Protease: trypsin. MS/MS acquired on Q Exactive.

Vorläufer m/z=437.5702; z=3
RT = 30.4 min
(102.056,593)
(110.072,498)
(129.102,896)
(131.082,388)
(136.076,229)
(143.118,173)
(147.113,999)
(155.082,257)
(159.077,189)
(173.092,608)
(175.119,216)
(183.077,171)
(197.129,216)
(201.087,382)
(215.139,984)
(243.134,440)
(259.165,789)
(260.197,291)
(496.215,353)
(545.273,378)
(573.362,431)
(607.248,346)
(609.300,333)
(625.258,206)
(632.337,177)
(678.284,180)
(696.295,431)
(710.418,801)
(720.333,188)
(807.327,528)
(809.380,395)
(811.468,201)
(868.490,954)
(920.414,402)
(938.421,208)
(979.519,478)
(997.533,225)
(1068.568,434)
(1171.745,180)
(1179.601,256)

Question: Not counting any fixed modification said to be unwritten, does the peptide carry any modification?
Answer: No modifications to list.

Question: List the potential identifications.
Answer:
1. IEAEGTHAELLK, 99%

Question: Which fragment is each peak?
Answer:
147.11: y1
215.14: a2
868.49: y8
129.10: y1-H2O
710.42: y6
173.09: int EA-CO
102.06: immonium E
110.07: immonium H
979.52: y9-H2O
243.13: b2
1068.57: y10
573.36: y5
920.41: b9-H2O
809.38: b8
131.08: int GT-CO
201.09: int EA
260.20: y2
1179.60: y11-H2O
997.53: y9
938.42: b9
811.47: y7
159.08: int GT
720.33: b7-H2O
183.08: int EA-H2O